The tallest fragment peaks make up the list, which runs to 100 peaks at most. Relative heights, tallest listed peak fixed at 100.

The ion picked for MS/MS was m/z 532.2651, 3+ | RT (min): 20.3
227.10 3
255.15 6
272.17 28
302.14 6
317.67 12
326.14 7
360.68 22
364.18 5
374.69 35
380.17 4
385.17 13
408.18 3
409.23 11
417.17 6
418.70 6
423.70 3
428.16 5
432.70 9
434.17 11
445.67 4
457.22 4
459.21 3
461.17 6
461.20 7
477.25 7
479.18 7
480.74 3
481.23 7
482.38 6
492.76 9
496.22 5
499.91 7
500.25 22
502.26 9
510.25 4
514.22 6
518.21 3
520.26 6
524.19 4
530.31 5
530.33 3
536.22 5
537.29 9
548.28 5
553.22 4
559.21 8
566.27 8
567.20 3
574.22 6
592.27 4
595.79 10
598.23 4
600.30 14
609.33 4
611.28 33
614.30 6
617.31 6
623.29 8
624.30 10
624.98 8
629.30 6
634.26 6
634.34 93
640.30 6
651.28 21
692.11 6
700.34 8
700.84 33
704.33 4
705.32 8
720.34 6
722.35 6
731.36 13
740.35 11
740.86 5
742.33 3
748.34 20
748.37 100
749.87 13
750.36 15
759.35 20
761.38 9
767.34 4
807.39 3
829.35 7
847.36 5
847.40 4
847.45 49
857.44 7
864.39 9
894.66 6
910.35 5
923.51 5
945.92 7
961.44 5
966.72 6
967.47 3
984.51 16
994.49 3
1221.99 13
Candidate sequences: {"PPSSNQHVNPQHPR": 0.99}
Calculated monoisotopic mass: 1593.7760 Da | Mass error: -1.6 ppm | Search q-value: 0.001 | Observed mass: 1593.773 Da | Peptide ends: one end was not made by the enzyme | Residues whose order the peaks leave open: S3-Q6, P13-R14
What each peak is:
mz,ion
272.17,y2
409.23,y3
537.29,y4
634.34,y5
317.67,y5++
847.45,y7
984.51,y8
492.76,y8++
700.84,y12++
499.91,y13+++
611.28,b6
748.34,b7
847.40,b8
961.44,b9
481.23,b9++
255.15,y2-NH3
520.26,y4-NH3
617.31,y5-NH3
731.36,y6-NH3
967.47,y8-NH3
548.28,y9-NH3++
740.86,y13-NH3++
720.34,a7
380.17,int NQH
417.17,int SSNQ
514.22,int PSSNQ
651.28,int PSSNQH

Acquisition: This sample is of Arabidopsis thaliana origin. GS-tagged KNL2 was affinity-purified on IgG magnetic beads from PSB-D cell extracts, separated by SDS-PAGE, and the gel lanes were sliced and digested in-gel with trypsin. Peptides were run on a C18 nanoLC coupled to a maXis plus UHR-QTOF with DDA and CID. Conditions of this sample: extract: IgG bead affinity purification, in-gel tryptic digest. The enzyme used for digestion was trypsin. The peptides were measured on maXis.